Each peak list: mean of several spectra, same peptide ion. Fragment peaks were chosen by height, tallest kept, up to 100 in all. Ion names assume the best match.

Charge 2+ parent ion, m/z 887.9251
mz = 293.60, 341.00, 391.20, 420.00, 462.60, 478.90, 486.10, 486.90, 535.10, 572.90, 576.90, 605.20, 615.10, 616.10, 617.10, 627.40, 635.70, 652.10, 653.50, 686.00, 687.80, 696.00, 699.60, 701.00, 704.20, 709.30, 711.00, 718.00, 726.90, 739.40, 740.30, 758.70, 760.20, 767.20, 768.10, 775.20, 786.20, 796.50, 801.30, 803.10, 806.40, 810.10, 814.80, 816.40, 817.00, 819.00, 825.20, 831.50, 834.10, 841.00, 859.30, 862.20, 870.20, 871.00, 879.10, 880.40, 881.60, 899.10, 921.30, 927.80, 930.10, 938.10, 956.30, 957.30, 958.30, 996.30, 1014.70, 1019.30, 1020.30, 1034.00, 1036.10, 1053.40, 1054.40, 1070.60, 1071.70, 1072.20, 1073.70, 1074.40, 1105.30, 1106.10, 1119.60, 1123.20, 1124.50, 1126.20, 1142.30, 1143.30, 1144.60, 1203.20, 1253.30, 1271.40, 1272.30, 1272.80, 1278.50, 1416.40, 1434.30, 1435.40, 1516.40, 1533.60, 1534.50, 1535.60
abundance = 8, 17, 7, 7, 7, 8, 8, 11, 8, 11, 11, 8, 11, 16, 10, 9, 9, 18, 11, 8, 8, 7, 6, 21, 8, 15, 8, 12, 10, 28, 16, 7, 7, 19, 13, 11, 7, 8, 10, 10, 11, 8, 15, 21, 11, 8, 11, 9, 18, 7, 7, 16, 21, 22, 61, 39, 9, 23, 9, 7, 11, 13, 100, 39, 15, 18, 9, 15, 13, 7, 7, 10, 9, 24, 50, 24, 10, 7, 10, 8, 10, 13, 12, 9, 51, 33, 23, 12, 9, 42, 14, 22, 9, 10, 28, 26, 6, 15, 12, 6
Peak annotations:
- y6, 652.10
- y7 +S, 739.40
- y8 +C[Carbamidomethyl], 899.10
- y9 +G, 956.30
- y11 +AD, 1142.30
- y12 +E, 1271.40
- y13 +Y, 1434.30
- y14 +V, 1533.60
- y14^2, 767.20
- b3 +QLV, 341.00
- b6 +YEA, 704.20
- b7 +D, 819.00
- b9 +GC[Carbamidomethyl], 1036.10
- b10 +S, 1123.20
- y13-H2O, 1416.40
- y14-NH3, 1516.40
- b4-H2O, 486.10
- b5-H2O, 615.10
- b5-NH3, 616.10
- b7-H2O, 801.30
- b8-NH3, 859.30
- b9-NH3, 1019.30
- b10-H2O, 1105.30
- a5, 605.20
- prec-H2O^2, 879.10
- y7+i, 740.30
- y9+i, 957.30
- b9-NH3+i, 1020.30
- y11+i, 1143.30
- y12+i, 1272.30
- y13+i, 1435.40
- y14+i, 1534.50
Best candidate: QLVYEADGC[Carbamidomethyl]SPHGTLK (prob. 99%)
Modifications: carbamidomethylation on C9 | Elemental formula: C76H119N21O26S | Calculated monoisotopic mass: 1773.8356 Da | Order not shown by the fragments: Q1-L2, P11-K16

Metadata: The sample comes from Rattus norvegicus. Fragmented by CID. Fragment m/z values are accurate only to about 0.5.